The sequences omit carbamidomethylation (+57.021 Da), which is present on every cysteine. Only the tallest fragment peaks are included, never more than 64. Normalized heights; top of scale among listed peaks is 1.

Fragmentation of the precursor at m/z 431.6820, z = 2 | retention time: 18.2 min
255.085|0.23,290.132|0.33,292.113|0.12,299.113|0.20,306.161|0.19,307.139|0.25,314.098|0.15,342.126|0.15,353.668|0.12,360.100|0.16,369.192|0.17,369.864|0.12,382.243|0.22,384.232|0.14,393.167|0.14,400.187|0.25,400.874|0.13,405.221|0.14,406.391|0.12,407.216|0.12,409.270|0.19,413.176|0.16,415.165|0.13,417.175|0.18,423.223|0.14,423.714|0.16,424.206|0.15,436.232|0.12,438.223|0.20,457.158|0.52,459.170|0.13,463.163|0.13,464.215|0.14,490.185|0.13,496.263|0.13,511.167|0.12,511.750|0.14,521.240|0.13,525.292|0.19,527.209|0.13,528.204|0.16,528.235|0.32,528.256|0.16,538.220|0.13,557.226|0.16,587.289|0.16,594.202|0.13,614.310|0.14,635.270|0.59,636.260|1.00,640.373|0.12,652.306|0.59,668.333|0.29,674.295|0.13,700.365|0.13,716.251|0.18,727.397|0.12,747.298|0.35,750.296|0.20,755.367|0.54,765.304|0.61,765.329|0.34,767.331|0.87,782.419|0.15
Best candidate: PEDDVCK [99%]
Modifications: only the fixed ones
Calculated monoisotopic mass: 861.3538 Da
Precursor error: -5.1 ppm
Share of listed intensity explained: 25%
Bond coverage: 6 of 6
Protein's organism: Mus musculus
Observed mass: 861.349 Da
Residues whose order the peaks leave open: none
Ion assignments: 307.139 = y2, 521.240 = y4, 636.260 = y5, 765.304 = y6, 342.126 = b3, 457.158 = b4, 716.251 = b6, 747.298 = y6-H2O, 538.220 = b5-H2O, 360.100 = EDD internal, 459.170 = EDDV internal

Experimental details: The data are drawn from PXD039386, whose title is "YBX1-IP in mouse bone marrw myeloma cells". The sample comes from Mus musculus. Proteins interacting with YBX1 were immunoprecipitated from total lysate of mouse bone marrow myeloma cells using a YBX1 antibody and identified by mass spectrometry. The sample: material: bone marrow myeloma cells; treatment: immunoprecipitation with anti-YBX1 antibody; extract: YBX1 immunoprecipitate, in-gel trypsin digest. Proteins were proteolysed with trypsin. The peptide ions were fragmented by CID; the mass spectrometer was Q Exactive HF.